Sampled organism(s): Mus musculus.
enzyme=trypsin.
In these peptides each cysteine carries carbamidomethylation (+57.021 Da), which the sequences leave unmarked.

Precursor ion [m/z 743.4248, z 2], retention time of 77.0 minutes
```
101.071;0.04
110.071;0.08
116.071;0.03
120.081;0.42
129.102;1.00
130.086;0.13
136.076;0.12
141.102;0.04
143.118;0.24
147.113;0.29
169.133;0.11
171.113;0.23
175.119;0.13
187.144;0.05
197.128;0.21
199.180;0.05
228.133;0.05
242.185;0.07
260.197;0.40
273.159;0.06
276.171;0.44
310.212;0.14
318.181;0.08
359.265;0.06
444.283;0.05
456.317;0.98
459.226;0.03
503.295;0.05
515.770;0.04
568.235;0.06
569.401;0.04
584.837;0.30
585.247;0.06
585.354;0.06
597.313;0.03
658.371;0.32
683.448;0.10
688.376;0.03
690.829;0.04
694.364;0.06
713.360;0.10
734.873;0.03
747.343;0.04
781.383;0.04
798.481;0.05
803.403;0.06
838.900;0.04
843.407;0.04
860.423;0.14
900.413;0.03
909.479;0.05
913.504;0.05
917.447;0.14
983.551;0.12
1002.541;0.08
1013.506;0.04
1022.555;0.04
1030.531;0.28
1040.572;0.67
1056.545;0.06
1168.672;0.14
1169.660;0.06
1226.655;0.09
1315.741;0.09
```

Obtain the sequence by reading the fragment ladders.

Since the precursor at m/z 743.4248 has charge 2+, its neutral mass is 1484.835 Da.

We read the y series from the C-terminus, starting from water plus a proton (19.018):
y1 147.113: +128.095 = K
y2 260.197: +113.084 = L/I
y3 359.265: +99.068 = V
y4 456.317: +97.052 = P
y5 569.401: +113.084 = L/I
y6 683.448: +114.047 = N
y 983.551: +300.103 = a gap that fits H + Y, or N + W (order open)
y 1040.572: +57.021 = G
y 1168.672: +128.100 = K
y 1315.741: +147.069 = F
From: last y ion; to: whole peptide (MH+); difference: 170.10 = a gap that fits A + V, or G + L/I (order open)

b-ion series, N-terminus onward, starting at 1.007 (a proton):
b2 171.113: +170.106 = a gap that fits A + V, or G + L/I (order open)
b3 318.181: +147.068 = F
b5 503.295: +185.114 = a gap that fits G + K (order open)
b7 688.376: +185.081 = a gap that fits A + N, or G + Q (order open)
b8 803.403: +115.027 = D
b9 917.447: +114.044 = N
b10 1030.531: +113.084 = L/I
b12 1226.655: +196.124 = a gap that fits P + V (order open)
Gap from the last b ion to MH+ - H2O: 241.18 = a gap that fits K + L/I (order open)

Reading, N- to C-terminus: {170.106}FKG{185.081}DNLPVLK (unresolved stretches are given as masses). Mass does not tell L from I, so L stands for either.

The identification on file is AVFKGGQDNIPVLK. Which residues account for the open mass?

170.106 Da is AV, whose residues add up to 170.106.
185.081 Da is GQ, whose residues add up to 185.080.
Whole peptide: calculated 1484.835 Da, measured 1484.835.

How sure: 99%
Fragment annotation:
y1: 147.113
y2: 260.197
y3: 359.265
y4: 456.317
y5: 569.401
y6: 683.448
y9: 983.551
y10: 1040.572
y11: 1168.672
y11++: 584.837
y12: 1315.741
y12++: 658.371
b2: 171.113
b3: 318.181
b5: 503.295
b7: 688.376
b8: 803.403
b9: 917.447
b9++: 459.226
b10: 1030.531
b10++: 515.770
b12: 1226.655
y1-H2O: 129.102
y1-NH3: 130.086
y2-H2O: 242.185
y10-H2O: 1022.555
b9-NH3: 900.413
b10-NH3: 1013.506
a2: 143.118
a10: 1002.541
int. PV-CO: 169.133
int. PV: 197.128
int. NI: 228.133
int. FK: 276.171
int. IPV: 310.212
immonium Q: 101.071
immonium F: 120.081